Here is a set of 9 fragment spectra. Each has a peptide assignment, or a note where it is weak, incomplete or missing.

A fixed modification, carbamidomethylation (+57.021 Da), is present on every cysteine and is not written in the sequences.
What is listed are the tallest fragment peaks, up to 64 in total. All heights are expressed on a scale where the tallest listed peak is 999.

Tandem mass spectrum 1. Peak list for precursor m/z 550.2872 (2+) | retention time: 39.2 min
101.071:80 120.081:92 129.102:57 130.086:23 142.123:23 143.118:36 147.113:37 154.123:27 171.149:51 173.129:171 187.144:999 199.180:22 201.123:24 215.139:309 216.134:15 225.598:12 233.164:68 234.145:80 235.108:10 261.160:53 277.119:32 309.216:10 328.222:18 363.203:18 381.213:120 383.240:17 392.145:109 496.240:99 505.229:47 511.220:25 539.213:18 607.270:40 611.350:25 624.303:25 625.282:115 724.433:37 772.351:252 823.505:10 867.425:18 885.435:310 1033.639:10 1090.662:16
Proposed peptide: TLLFEDFSK
Conf.: high
Lower-ranked matches: nothing close
Bonds covered: 7 of 8
Neutral mass: 1098.560 Da
Order not fixed by the main ion series: T1-L2
Peak identities: 120.081 immonium F; 129.102 y1-18; 130.086 y1-17; 147.113 y1; 187.144 a2; 215.139 b2; 216.134 y2-18; 233.164 internal-LF-28; 234.145 y2; 235.108 internal-FS; 261.160 internal-LF; 277.119 internal-FE; 328.222 b3; 363.203 y3-18; 381.213 y3; 392.145 internal-FED; 496.240 y4; 505.229 internal-LFED; 539.213 internal-FEDF; 607.270 y5-18; 625.282 y5; 772.351 y6; 867.425 y7-18; 885.435 y7

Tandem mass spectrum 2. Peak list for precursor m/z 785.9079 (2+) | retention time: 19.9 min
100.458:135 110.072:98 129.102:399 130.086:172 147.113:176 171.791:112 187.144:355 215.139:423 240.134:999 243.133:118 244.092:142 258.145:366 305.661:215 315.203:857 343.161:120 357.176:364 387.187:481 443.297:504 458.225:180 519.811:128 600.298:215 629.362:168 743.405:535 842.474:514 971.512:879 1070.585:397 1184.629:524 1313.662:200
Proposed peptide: (carb)-TLENVEVNGEKPAK
Conf.: fairly high
Lower-ranked matches: nothing close
Bonds covered: 10 of 13
Neutral mass: 1569.801 Da
Order not fixed by the main ion series: T1-L2, G9-E10, P12-A13
Peak identities: 129.102 y1-18; 130.086 y1-17; 147.113 y1; 215.139 internal-LE-28; 240.134 b2-18; 243.133 internal-LE; 244.092 internal-EN; 258.145 b2; 315.203 y3; 343.161 internal-ENV; 357.176 internal-LEN; 387.187 b3; 443.297 y4; 600.298 b5; 629.362 y6; 743.405 y7; 842.474 y8; 971.512 y9; 1070.585 y10; 1184.629 y11; 1313.662 y12

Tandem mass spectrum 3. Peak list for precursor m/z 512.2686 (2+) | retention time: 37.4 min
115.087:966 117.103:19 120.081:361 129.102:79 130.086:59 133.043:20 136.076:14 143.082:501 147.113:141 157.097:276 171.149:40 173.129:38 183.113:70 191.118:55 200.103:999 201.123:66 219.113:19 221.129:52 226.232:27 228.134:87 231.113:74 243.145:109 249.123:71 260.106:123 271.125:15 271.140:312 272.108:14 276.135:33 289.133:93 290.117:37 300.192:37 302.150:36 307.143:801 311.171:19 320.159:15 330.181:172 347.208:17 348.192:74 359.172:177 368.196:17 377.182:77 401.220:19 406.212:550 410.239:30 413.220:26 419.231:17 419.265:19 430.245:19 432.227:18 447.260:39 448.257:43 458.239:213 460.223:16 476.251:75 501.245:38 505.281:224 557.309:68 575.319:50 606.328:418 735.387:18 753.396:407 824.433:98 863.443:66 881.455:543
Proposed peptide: (carb)-VGAFTVVCK
Conf.: fairly high
Lower-ranked matches: nothing close
Bonds covered: 8 of 8
Neutral mass: 1022.523 Da
Order not fixed by the main ion series: none
Peak identities: 115.087 a1; 120.081 immonium F; 129.102 y1-18; 130.086 y1-17; 133.043 immonium C(cam); 143.082 b1; 147.113 y1; 173.129 internal-TV-28; 183.113 internal-TV-18; 191.118 internal-AF-28; 200.103 b2; 201.123 internal-TV; 219.113 internal-AF; 221.129 internal-FT-28; 231.113 internal-FT-18; 243.145 a3; 249.123 internal-FT; 260.106 internal-VC; 271.140 b3; 276.135 internal-GAF; 289.133 y2-18; 290.117 y2-17; 300.192 internal-TVV; 302.150 internal-AFT-18; 307.143 y2; 320.159 internal-AFT; 330.181 internal-FTV-18; 348.192 internal-FTV; 368.196 y6-18(2+); 377.182 internal-GAFT; 406.212 y3; 419.231 internal-AFTV; 432.227 y8-18(2+); 447.260 internal-FTVV; 460.223 internal-TVVC; 501.245 b5-18; 505.281 y4; 606.328 y5; 735.387 y6-18; 753.396 y6; 824.433 y7; 863.443 y8-18; 881.455 y8

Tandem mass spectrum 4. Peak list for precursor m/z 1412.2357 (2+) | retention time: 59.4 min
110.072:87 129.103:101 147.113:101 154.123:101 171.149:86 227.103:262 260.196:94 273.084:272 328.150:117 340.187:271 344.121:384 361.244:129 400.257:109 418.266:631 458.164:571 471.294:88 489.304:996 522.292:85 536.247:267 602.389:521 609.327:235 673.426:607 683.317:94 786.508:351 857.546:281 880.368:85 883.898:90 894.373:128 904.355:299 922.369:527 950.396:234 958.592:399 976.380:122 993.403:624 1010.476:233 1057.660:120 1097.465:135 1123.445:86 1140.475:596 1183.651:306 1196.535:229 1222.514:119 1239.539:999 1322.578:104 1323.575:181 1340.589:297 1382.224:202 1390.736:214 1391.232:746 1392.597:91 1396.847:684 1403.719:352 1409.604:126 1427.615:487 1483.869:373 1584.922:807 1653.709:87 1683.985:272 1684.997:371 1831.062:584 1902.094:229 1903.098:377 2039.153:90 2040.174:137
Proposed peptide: (carb)-NDANPETHAFVTSPEIVTALAIAGTLK
Conf.: fairly high
Lower-ranked matches: nothing close
Bonds covered: 22 of 26
Neutral mass: 2822.457 Da
Order not fixed by the main ion series: N1-D2, P5-T7, P14-E15
Peak identities: 110.072 immonium H; 129.103 y1-18; 147.113 y1; 227.103 internal-PE; 260.196 y2; 273.084 b2; 328.150 internal-PET; 340.187 internal-PEI; 344.121 b3; 361.244 y3; 400.257 y4-18; 418.266 y4; 458.164 b4; 471.294 y5-18; 489.304 y5; 536.247 internal-PETHA; 602.389 y6; 673.426 y7; 683.317 internal-PETHAF; 786.508 y8; 857.546 y9; 883.898 b16(2+); 894.373 a8; 904.355 b8-18; 922.369 b8; 958.592 y10; 976.380 b9-17; 993.403 b9; 1010.476 b19-18(2+); 1057.660 y11; 1123.445 b10-17; 1140.475 b10; 1183.651 y23(2+); 1222.514 b11-17; 1239.539 b11; 1322.578 b12-18; 1323.575 b12-17; 1340.589 b12; 1396.847 y14; 1403.719 prec-17(2+); 1409.604 b13-18; 1427.615 b13; 1483.869 y15; 1584.922 y16; 1653.709 b15; 1683.985 y17; 1684.997 y17 iso1; 1831.062 y18; 1902.094 y19; 1903.098 y19 iso1; 2039.153 y20

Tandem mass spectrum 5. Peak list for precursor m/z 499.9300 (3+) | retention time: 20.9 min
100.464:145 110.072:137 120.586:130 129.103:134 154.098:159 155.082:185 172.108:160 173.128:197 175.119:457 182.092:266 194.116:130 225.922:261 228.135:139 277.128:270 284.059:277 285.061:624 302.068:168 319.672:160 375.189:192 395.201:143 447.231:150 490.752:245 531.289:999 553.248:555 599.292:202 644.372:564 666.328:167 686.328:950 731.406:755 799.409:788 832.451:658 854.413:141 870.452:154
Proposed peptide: (carb)-RHESLTSLNLER
Conf.: fairly high
Lower-ranked matches: nothing close
Bonds covered: 6 of 11
Neutral mass: 1496.768 Da
Order not fixed by the main ion series: R1-S4, N9-E11
Peak identities: 110.072 immonium H; 175.119 y1; 228.135 internal-LN; 277.128 b4(2+); 375.189 b6-18(2+); 531.289 y4; 553.248 b4; 644.372 y5; 666.328 b5; 731.406 y6; 832.451 y7; 854.413 b7

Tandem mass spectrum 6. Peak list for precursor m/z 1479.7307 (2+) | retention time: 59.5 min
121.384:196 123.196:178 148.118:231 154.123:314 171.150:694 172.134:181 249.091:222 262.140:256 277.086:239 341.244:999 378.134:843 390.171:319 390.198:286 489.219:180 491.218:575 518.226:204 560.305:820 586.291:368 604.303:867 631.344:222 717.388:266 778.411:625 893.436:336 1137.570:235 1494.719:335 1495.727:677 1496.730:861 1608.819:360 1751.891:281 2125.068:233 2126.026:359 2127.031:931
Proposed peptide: LLTM(ox)EINPDYAAITQQ(deam)MLDFAGLQDK isolated at M+2
Conf.: low
Lower-ranked matches: LLTM(ox)EINPDYAAITQ(deam)QMLDFAGLQDK isolated at M+2 (very low); LLTM(ox)EINPDYAAITQQMLDFAGLQDK isolated at M+3 (very low)
Neutral mass: 2957.447 Da (M+2 peak)
Peak identities (best match): 249.091 internal-TM(ox); 262.140 y2; 277.086 internal-M(ox)E; 378.134 internal-TM(ox)E; 390.171 internal-M(ox)EI; 390.198 y3; 491.218 internal-LTM(ox)E; 518.226 internal-PDYAA; 560.305 y5; 586.291 b5-18; 604.303 b5; 631.344 y6; 717.388 b6; 778.411 y7; 893.436 y8; 1137.570 y10; 1495.727 y13; 1496.730 y13 iso1; 1608.819 y14; 2126.026 y19; 2127.031 y19 iso1

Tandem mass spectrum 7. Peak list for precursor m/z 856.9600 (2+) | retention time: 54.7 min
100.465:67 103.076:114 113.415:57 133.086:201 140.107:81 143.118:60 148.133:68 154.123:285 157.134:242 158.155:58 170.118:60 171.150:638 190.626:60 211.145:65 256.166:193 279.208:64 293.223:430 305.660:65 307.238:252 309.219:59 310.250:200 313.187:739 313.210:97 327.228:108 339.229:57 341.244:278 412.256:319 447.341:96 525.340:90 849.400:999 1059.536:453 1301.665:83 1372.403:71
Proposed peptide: (carb)-VIGVLEPLPPEDYTK
Conf.: low
Lower-ranked matches: nothing close
Neutral mass: 1711.905 Da
Peak identities: 211.145 internal-PL; 256.166 b2; 313.187 b3; 412.256 b4; 525.340 b5; 849.400 y7; 1059.536 y9; 1301.665 y11

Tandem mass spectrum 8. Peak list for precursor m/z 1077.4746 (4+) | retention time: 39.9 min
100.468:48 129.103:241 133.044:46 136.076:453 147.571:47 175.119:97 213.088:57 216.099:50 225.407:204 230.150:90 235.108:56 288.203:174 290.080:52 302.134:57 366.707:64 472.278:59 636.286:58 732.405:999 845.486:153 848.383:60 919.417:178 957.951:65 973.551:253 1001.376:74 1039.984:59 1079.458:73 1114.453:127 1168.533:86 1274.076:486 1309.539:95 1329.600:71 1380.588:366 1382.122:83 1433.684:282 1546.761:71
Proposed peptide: TKLECESACTEAYSQPDEQYACHLGCQDQLPFAELR isolated at M+2
Conf.: fairly high
Lower-ranked matches: nothing close
Bonds covered: 17 of 35
Neutral mass: 4305.869 Da (M+2 peak)
Order not fixed by the main ion series: T1-K2, L3-E4, C5-S7, T10-E11, Y13-Q15, P16-Q19, A21-H23, G25-D28, P31-E34
Peak identities: 133.044 immonium C(cam); 136.076 immonium Y; 175.119 y1; 213.088 internal-PD; 216.099 internal-SQ; 230.150 b2; 235.108 internal-AY; 288.203 y2; 290.080 internal-EC; 302.134 internal-TEA; 366.707 y6(2+); 472.278 b4; 732.405 y6; 845.486 y7; 848.383 b7; 919.417 b8; 957.951 y16(2+); 973.551 y8; 1079.458 b9; 1114.453 b19(2+); 1274.076 y21(2+); 1309.539 b11; 1329.600 y22-17(2+); 1380.588 b12; 1433.684 y12; 1546.761 y13

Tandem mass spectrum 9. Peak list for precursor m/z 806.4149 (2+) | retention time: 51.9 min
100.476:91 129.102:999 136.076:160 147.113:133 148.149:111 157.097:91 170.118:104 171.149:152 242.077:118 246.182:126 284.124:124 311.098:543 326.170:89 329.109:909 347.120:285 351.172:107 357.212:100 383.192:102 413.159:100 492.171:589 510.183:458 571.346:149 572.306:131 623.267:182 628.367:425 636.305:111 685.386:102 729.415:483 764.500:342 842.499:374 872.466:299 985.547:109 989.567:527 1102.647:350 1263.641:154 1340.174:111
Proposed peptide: (carb)-DTSYLFITGPEVVK
Conf.: fairly high
Lower-ranked matches: nothing close
Bonds covered: 9 of 13
Neutral mass: 1610.815 Da
Order not fixed by the main ion series: D1-S3, P10-V12
Peak identities: 129.102 y1-18; 136.076 immonium Y; 147.113 y1; 242.077 b2-18; 246.182 y2; 284.124 internal-GPE; 326.170 internal-PEV; 329.109 b3-18; 347.120 b3; 383.192 internal-GPEV; 492.171 b4-18; 510.183 b4; 571.346 y5; 623.267 b5; 628.367 y6; 729.415 y7; 842.499 y8; 989.567 y9; 1102.647 y10

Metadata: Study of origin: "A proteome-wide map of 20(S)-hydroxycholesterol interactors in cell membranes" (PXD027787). The biological source of the sample is Mus musculus. The sample: strain: NIH3T3; material: cell lysate; extract: biotinylated 20(S)-hydroxycholesterol probe pulldown. Enzyme: trypsin. Fragmentation by HCD.